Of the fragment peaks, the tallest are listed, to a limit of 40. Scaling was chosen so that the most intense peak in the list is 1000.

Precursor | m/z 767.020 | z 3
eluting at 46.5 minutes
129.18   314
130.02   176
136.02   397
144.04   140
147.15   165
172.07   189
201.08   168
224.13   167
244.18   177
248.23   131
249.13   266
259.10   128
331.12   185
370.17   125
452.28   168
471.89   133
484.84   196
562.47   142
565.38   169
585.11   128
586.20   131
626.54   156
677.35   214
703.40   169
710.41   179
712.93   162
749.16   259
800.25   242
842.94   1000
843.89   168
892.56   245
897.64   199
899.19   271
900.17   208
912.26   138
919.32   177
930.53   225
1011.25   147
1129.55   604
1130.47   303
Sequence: NGSENLPYASHPIDYYTETK
Estimated confidence: confident
PTMs: none
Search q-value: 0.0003
From protein: Sterol-4-alpha-carboxylate 3-dehydrogenase, decarboxylating (nsdhl.L, Q5M7D2)
Location: 129-148
Organism: Xenopus laevis
Annotated peaks: 147.15 is y1; 248.23 is y2; 919.32 is y7; 1129.55 is y9; 565.38 is y9^2; 677.35 is y11^2; 452.28 is y11^3; 712.93 is y12^2; 842.94 is y14^2; 562.47 is y14^3; 172.07 is b2; 259.10 is b3; 586.20 is b11^2; 129.18 is y1-18; 370.17 is b4-18; 144.04 is a2; 136.02 is immonium Y; 1130.47 is y9 M+1

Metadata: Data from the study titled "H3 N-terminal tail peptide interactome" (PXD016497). The sample is from Xenopus laevis. Streptavidin beads carrying biotinylated H3.3 tail peptides incubated with interphase or mitotic egg extracts, washed, on-bead trypsin/LysC digestion, C18 StageTip desalting; RSLCnano nanoLC coupled to an Orbitrap Fusion Tribrid; Sequest HF search (Proteome Discoverer). Sample conditions: material: egg extract; extract: biotinylated H3.3 N-terminal tail peptide pull-down, streptavidin beads. The proteins had been digested by trypsin. Fragmentation: HCD. Fragment masses are of low resolution, good to about 0.5 m/z.